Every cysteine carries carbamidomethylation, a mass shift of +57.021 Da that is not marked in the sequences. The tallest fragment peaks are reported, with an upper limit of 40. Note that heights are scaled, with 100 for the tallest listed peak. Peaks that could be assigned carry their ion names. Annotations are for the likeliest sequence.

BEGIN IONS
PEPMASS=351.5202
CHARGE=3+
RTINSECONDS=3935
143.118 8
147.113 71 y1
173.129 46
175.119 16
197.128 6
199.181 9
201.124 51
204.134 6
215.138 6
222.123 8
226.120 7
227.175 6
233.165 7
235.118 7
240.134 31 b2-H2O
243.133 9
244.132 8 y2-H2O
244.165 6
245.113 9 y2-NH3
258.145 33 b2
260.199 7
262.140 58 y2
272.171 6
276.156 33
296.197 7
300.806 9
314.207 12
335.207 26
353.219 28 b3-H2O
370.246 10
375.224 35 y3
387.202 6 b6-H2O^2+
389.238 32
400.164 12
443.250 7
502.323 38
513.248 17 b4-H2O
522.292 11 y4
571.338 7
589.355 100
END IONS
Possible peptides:
* EKLCFLDK, firm
Chemical formula: C47H77N11O14S
Calculated mass: 1051.5372 Da
Bond coverage: 5 of 7
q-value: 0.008
Protein match: Very-long-chain enoyl-CoA reductase (Tecr, Q64232)
Location: 15-22
Protein's organism: Rattus norvegicus
Residues whose order the peaks leave open: E1-K2, L3-C4

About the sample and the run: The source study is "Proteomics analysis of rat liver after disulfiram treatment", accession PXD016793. The sample material stems from Rattus norvegicus. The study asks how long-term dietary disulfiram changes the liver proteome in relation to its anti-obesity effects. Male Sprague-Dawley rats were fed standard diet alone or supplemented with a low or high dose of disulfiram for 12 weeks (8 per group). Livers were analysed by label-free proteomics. The sample: strain: Sprague-Dawley; material: liver; treatment: disulfiram; dose: 100 mg/kg body weight; medium: standard diet; time: 12 weeks. Proteins were proteolysed with trypsin. Instrument: Q Exactive, HCD.